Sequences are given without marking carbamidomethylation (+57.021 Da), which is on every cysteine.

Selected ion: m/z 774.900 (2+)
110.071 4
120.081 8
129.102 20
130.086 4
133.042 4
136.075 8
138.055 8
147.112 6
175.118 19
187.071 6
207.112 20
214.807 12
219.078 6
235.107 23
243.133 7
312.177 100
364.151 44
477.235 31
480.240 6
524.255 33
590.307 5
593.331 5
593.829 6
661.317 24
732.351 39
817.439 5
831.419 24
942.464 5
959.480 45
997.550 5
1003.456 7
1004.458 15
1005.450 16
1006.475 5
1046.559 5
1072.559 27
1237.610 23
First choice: AYELIQVAHPDHR 99%
Modifications: none; Monoisotopic mass: 1547.7845 Da; Matched intensity: 80%; Backbone bonds with an ion: 10 of 12; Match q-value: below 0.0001; From protein: Acetyl-CoA hydrolase (A0A7M7QU47); Protein's organism: Nasonia vitripennis; Neutral mass: 1547.785 Da; Stretches of unproven order: A1-Y2, P10-D11
Marked peaks:
  312.177 y2
  959.480 y8
  364.151 b3
  732.351 y6
  524.255 y4
  477.235 b4
  1072.559 y9
  661.317 y5
  831.419 y7
  1237.610 b11
  235.107 b2
  207.112 a2
  175.118 y1
  136.075 immonium Y
  243.133 int EL
  480.240 y8^2+
  593.829 y10^2+ isotope
  593.331 y10^2+
  942.464 y8-NH3
  590.307 b5
  817.439 b7
  110.071 immonium H

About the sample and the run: organism=Nasonia vitripennis. Proteins were proteolysed with trypsin. MS used: Q Exactive HF.